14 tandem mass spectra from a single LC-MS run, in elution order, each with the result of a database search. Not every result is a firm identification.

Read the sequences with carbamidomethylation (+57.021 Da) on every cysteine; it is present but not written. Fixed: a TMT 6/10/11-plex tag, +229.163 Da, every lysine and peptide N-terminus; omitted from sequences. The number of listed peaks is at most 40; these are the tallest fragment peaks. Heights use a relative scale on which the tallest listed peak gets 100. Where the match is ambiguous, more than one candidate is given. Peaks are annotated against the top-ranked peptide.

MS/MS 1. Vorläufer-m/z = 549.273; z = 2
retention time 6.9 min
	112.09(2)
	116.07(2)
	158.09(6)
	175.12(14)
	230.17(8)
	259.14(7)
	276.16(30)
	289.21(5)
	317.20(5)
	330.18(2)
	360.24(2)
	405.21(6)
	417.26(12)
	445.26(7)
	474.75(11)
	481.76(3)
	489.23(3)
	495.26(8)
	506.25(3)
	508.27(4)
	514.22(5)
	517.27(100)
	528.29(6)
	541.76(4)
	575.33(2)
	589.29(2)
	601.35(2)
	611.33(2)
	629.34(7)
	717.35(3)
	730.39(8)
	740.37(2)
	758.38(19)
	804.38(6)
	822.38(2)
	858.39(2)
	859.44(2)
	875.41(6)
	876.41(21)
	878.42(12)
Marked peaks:
- 517.27: p-CH4SO++
- 276.16: y2
- 758.38: b5-CH4SO
- 175.12: y1
- 417.26: a2
- 230.17: intact tag
- 259.14: y2-NH3
- 629.34: b4-CH4SO
- 445.26: b2
- 405.21: y3
- 158.09: y1-NH3
- 804.38: b5-H2O
- 528.29: b3-CH4SO
- 289.21: a1
- 317.20: b1
- 717.35: y6-CH4SO
- 489.23: y4-NH3
- 506.25: y4
- 589.29: y5-CH4SO
- 112.09: imm(R-NH3)
- 822.38: b5
Candidate sequences:
  SQM[Oxidation]TETR (confident)
Chemical formula: C40[13C]4H77N12[15N]O17S; Theoretical neutral mass: 1096.5386 Da

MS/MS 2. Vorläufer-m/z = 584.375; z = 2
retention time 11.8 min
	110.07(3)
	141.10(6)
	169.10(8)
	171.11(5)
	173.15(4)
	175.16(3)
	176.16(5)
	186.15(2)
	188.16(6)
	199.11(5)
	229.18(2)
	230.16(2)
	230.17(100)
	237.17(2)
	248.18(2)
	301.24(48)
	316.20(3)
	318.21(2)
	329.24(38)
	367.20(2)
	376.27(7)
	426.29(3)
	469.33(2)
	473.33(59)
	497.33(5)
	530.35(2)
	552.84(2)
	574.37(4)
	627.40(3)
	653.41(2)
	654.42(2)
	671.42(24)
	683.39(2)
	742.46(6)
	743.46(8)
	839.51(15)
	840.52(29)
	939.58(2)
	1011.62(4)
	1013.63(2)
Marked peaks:
- 230.17: intact tag
- 473.33: y2
- 301.24: a1
- 329.24: b1
- 671.42: y4
- 839.51: y6
- 169.10: int. PA
- 376.27: y1
- 141.10: int. PA-CO
- 742.46: y5
- 171.11: int. PT-CO
- 497.33: b3
- 199.11: int. PT
- 574.37: y3
- 426.29: b2
- 469.33: a3
- 367.20: int. PAPT
- 653.41: y4-H2O
Candidate sequences:
  VPAPTPK (confident)
Chemical formula: C49[13C]8H96N10[15N]2O13; Theoretical neutral mass: 1166.7429 Da

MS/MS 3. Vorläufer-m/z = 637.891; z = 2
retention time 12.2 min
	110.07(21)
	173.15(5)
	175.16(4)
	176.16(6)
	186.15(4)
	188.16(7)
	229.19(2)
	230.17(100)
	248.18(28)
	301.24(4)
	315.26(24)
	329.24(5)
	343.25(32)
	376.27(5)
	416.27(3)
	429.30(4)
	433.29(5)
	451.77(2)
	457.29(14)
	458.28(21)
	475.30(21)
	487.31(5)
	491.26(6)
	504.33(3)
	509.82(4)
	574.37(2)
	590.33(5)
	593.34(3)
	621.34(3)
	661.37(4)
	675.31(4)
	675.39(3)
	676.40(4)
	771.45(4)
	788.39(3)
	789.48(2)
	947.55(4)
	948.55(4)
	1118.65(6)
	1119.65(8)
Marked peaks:
- 230.17: intact tag
- 376.27: y1
- 433.29: y2
- 329.24: b1
- 487.31: b3
- 301.24: a1
- 771.45: b6
- 416.27: b2
- 675.39: y5
- 504.33: y3
Candidate sequences:
  VSAINGAGK (fairly confident)
Chemical formula: C50[13C]8H101N13[15N]2O16; Theoretical neutral mass: 1273.7760 Da

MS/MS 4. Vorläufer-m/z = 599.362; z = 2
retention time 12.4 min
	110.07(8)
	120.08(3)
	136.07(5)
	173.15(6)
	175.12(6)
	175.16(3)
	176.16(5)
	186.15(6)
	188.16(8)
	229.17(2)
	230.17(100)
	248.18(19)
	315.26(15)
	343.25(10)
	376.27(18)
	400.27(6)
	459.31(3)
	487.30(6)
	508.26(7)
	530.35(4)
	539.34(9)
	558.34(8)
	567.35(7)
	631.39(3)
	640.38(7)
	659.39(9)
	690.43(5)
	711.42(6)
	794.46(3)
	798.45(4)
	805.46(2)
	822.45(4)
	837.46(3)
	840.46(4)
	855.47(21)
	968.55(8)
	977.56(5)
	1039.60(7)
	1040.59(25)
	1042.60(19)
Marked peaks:
- 230.17: intact tag
- 855.47: y6
- 376.27: y1
- 315.26: a1
- 343.25: b1
- 136.07: imm(Y)
- 822.45: b6
- 794.46: a6
- 837.46: y6-H2O
Candidate sequences:
  IYSASAK (doubtful)
  LGSSFTK (doubtful)

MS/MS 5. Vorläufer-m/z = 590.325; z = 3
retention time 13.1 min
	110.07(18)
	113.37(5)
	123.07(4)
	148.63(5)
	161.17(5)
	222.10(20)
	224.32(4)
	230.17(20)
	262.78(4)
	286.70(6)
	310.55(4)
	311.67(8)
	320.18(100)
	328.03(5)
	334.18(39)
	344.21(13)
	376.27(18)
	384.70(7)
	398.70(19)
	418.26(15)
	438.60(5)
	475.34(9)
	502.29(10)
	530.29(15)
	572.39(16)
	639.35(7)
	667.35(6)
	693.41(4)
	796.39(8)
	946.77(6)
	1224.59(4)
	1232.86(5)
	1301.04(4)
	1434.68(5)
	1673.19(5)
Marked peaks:
- 334.18: b3++
- 230.17: intact tag
- 398.70: b4++
- 110.07: imm(H)
- 376.27: y1
- 572.39: y3
- 530.29: b2
- 344.21: b1
- 502.29: a2
- 475.34: y2
- 796.39: b4
- 639.35: a3
- 667.35: b3
- 286.70: y3++
Candidate sequences:
  NWHEINSSPVK (confident)
Chemical formula: C74[13C]8H127N19[15N]2O22; Theoretical neutral mass: 1767.9674 Da

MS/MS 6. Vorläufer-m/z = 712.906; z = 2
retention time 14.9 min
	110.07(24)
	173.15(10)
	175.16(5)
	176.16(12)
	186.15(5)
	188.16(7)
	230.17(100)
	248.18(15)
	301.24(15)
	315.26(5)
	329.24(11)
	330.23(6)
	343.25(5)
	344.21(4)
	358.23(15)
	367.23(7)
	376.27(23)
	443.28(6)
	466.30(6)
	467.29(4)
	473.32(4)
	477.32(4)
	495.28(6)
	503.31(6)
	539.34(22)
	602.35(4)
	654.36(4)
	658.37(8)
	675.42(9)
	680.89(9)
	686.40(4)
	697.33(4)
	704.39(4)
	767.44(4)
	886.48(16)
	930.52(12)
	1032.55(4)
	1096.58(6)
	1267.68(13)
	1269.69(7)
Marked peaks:
- 230.17: intact tag
- 376.27: y1
- 539.34: y2
- 886.48: b6
- 301.24: a1
- 329.24: b1
- 658.37: b4
- 443.28: b2
- 1096.58: y7
- 654.36: y3
- 767.44: y4
- 704.39: p-NH3++
Candidate sequences:
  VNTNLDYK (confident)
Chemical formula: C58[13C]8H107N13[15N]2O19; Theoretical neutral mass: 1423.8077 Da

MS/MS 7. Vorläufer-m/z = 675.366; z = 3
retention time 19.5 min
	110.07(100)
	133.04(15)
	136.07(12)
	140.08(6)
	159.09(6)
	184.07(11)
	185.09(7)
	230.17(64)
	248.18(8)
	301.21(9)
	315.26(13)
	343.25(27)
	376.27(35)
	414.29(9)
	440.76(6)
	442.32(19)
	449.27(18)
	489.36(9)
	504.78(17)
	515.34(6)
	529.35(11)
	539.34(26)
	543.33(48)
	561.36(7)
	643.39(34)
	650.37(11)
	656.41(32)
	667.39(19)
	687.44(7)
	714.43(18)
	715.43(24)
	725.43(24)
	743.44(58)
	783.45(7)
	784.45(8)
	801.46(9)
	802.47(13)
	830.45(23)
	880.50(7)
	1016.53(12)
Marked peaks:
- 110.07: imm(H)
- 230.17: intact tag
- 743.44: b5
- 543.33: b3
- 376.27: y1
- 656.41: b4
- 539.34: y2
- 725.43: b5-H2O
- 830.45: y4
- 667.39: y3
- 504.78: b7++
- 1016.53: y5
- 136.07: imm(Y)
- 650.37: y3-NH3
- 414.29: b2
- 301.21: b1
- 880.50: b6
- 515.34: a3
- 440.76: b6++
- 159.09: imm(W)
Candidate sequences:
  ALEISHQWYQYK (confident)
Chemical formula: C90[13C]8H144N20[15N]2O24; Theoretical neutral mass: 2023.0933 Da

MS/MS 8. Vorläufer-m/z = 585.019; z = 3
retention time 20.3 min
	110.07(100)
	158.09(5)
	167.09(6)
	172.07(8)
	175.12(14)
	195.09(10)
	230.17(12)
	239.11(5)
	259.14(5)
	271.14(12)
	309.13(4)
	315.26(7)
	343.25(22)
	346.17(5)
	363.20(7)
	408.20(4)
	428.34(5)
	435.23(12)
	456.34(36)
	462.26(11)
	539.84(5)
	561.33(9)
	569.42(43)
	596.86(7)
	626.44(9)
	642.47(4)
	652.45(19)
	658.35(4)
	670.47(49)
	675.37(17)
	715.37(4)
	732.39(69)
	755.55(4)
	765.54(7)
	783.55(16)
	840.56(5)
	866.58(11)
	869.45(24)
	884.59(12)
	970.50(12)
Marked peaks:
- 110.07: imm(H)
- 732.39: y7
- 670.47: b4
- 569.42: b3
- 456.34: b2
- 869.45: y8
- 343.25: b1
- 652.45: b4-H2O
- 675.37: y6
- 783.55: b5
- 175.12: y1
- 970.50: y9
- 435.23: y8++
- 884.59: b6
- 271.14: int. GNV
- 230.17: intact tag
- 866.58: b6-H2O
- 462.26: y4
- 195.09: int. HG
- 561.33: y5
- 172.07: int. GN
- 765.54: b5-H2O
- 315.26: a1
- 363.20: y3
- 596.86: b9++
- 167.09: int. HG-CO
- 428.34: a2
- 239.11: int. TH
- 158.09: y1-NH3
- 346.17: y3-NH3
- 539.84: b8++
- 259.14: y2-NH3
- 642.47: a4
- 309.13: int. HGN
- 755.55: a5
- 658.35: y6-NH3
- 408.20: int. HGNV
- 715.37: y7-NH3
Candidate sequences:
  LILTLTHGNVVSTR (confident)
Chemical formula: C75[13C]4H138N21[15N]O22; Theoretical neutral mass: 1752.0461 Da

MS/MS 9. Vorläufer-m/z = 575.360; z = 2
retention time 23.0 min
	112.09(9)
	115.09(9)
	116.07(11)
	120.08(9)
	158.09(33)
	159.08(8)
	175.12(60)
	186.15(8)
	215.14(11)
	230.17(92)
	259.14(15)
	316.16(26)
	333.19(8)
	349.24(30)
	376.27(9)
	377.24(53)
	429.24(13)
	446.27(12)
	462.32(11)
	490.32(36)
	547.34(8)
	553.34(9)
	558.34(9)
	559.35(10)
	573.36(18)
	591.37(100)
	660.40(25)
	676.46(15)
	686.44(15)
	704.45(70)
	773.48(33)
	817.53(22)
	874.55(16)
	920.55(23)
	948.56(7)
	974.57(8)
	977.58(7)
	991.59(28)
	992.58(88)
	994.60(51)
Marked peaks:
- 591.37: b3
- 230.17: intact tag
- 704.45: b4
- 175.12: y1
- 377.24: b1
- 490.32: b2
- 158.09: y1-NH3
- 773.48: y7
- 349.24: a1
- 316.16: y3-NH3
- 660.40: y6
- 817.53: b5
- 573.36: b3-H2O
- 874.55: b6
- 259.14: y2-NH3
- 676.46: a4
- 686.44: b4-H2O
- 429.24: y4-NH3
- 446.27: y4
- 462.32: a2
- 215.14: int. IT
- 559.35: y5
- 112.09: imm(R-NH3)
- 120.08: imm(F)
- 333.19: y3
- 159.08: int. GT
Candidate sequences:
  FITILGTR (confident)
Chemical formula: C51[13C]4H93N12[15N]O13; Theoretical neutral mass: 1148.7120 Da

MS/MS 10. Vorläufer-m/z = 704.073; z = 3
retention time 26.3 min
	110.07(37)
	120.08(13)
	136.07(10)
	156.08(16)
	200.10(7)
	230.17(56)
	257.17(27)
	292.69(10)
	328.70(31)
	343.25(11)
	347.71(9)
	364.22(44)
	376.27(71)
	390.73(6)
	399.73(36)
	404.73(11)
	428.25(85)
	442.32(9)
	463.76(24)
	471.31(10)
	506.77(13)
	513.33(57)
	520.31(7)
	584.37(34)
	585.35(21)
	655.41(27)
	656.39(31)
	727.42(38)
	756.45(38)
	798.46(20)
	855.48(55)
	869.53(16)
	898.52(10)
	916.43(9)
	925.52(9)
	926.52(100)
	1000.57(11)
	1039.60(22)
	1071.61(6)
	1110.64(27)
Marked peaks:
- 926.52: b8
- 376.27: y1
- 513.33: y2
- 230.17: intact tag
- 855.48: b7
- 727.42: b5
- 756.45: y5
- 110.07: imm(H)
- 584.37: y3
- 656.39: b4
- 1110.64: b10
- 655.41: y4
- 257.17: y2++
- 1039.60: b9
- 585.35: b3
- 798.46: b6
- 869.53: y6
- 1000.57: y7
- 343.25: b1
- 898.52: a8
- 292.69: y3++
- 471.31: b2
- 200.10: int. AAG
- 1071.61: y8
Candidate sequences:
  LQNAAAGALAMLTAAHK (confident)
Chemical formula: C87[13C]8H162N24[15N]2O25S; Theoretical neutral mass: 2109.2134 Da

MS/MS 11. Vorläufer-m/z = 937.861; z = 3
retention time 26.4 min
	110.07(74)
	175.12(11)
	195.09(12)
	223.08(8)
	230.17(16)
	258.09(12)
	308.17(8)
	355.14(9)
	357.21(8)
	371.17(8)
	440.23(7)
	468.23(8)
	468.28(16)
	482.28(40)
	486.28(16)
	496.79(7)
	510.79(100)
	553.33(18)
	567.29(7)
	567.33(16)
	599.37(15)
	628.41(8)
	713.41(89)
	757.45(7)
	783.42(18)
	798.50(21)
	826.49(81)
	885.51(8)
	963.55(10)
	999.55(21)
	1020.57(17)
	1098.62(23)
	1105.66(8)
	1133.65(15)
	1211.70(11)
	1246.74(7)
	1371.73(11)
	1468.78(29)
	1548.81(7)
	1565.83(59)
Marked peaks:
- 510.79: b7++
- 713.41: b4
- 826.49: b5
- 110.07: imm(H)
- 1565.83: y13
- 482.28: b6++
- 1468.78: y12
- 1098.62: y9
- 798.50: a5
- 999.55: y8
- 783.42: y13++
- 1020.57: b7
- 230.17: intact tag
- 567.33: b8++
- 486.28: b2
- 1133.65: b8
- 599.37: b3
- 258.09: int. PC
- 195.09: int. HG
- 1211.70: y10
- 1371.73: y11
- 175.12: y1
- 963.55: b6
- 355.14: int. PPC
- 468.23: int. LPPC
- 371.17: int. PCI
- 628.41: y5
- 308.17: int. IHG
- 885.51: y7
- 1105.66: a8
- 1246.74: b9
- 757.45: y6
- 1548.81: y13-NH3
- 567.29: int. PPCIV
Candidate sequences:
  QQLNIHGLLPPCIVNQEIQVLR (confident)
Chemical formula: C122[13C]4H212N35[15N]O34S; Theoretical neutral mass: 2810.5792 Da

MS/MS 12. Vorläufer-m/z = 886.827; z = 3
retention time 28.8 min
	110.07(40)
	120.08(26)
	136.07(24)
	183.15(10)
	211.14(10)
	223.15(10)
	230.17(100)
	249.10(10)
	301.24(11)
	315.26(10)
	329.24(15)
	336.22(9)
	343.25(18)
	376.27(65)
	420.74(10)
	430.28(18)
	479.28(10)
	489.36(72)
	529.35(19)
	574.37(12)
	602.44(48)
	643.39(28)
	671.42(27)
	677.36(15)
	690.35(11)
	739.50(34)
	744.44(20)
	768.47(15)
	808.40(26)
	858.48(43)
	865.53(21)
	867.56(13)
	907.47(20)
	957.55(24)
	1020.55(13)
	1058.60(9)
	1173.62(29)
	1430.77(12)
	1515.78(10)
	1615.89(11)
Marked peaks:
- 230.17: intact tag
- 489.36: y2
- 376.27: y1
- 602.44: y3
- 858.48: b6
- 110.07: imm(H)
- 739.50: y4
- 1173.62: b9
- 643.39: b4
- 957.55: b7
- 136.07: imm(Y)
- 744.44: b5
- 529.35: b3
- 430.28: b2
- 329.24: b1
- 867.56: y5
- 301.24: a1
- 1515.78: b12
- 1058.60: b8
Candidate sequences:
  VTVNTNVTDLNDYLQHILK (confident)
Chemical formula: C113[13C]8H198N28[15N]2O36; Theoretical neutral mass: 2657.4794 Da

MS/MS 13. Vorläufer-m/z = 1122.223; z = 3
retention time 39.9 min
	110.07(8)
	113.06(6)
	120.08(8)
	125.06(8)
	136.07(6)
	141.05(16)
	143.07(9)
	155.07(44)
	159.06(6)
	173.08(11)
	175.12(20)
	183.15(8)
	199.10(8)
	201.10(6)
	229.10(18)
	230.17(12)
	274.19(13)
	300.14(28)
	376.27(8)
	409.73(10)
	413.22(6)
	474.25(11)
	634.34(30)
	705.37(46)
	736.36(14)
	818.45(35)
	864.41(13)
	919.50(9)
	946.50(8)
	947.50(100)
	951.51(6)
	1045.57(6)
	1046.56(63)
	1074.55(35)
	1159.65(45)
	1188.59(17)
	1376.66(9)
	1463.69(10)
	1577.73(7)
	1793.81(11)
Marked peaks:
- 947.50: b7
- 1046.56: b8
- 705.37: b5
- 1159.65: b9
- 1074.55: y9
- 818.45: b6
- 634.34: b4
- 300.14: int. PMA
- 175.12: y1
- 229.10: int. PM
- 1188.59: y10
- 736.36: y6
- 274.19: y2
- 864.41: y7
- 230.17: intact tag
- 1793.81: y16
- 1463.69: y13
- 1376.66: y12
- 919.50: a7
- 120.08: imm(F)
- 1577.73: y14
- 413.22: int. IPMA
- 201.10: int. PM-CO
Candidate sequences:
  AFADALEVIPMALSENSGMNPIQTMTEVR (confident)
Chemical formula: C142[13C]4H239N36[15N]O47S3; Theoretical neutral mass: 3363.6716 Da

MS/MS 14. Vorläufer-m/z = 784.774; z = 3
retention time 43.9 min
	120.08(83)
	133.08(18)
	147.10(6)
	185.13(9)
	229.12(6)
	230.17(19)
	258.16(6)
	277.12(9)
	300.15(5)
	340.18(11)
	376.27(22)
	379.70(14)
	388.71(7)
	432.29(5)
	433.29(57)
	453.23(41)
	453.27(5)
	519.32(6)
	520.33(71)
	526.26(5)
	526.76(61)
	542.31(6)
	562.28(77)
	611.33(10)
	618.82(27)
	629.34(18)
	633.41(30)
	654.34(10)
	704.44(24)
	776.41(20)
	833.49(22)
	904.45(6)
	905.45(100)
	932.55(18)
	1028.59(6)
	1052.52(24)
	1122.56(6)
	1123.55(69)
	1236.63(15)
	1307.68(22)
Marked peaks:
- 905.45: b7
- 120.08: imm(F)
- 520.33: y3
- 1123.55: b9
- 433.29: y2
- 633.41: y4
- 704.44: y5
- 1052.52: b8
- 1307.68: b11
- 376.27: y1
- 833.49: y6
- 776.41: b6
- 230.17: intact tag
- 629.34: b5
- 932.55: y7
- 1236.63: b10
- 611.33: b5-H2O
- 277.12: int. FE
- 185.13: int. AL
- 229.12: int. VE
- 542.31: b4
- 300.15: int. VEA
Candidate sequences:
  GPGTSFEFALAIVEALSGK (confident)
Chemical formula: C103[13C]8H176N22[15N]2O31; Theoretical neutral mass: 2351.3142 Da

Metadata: Proteins were digested with trypsin. Peptides were fragmented with HCD.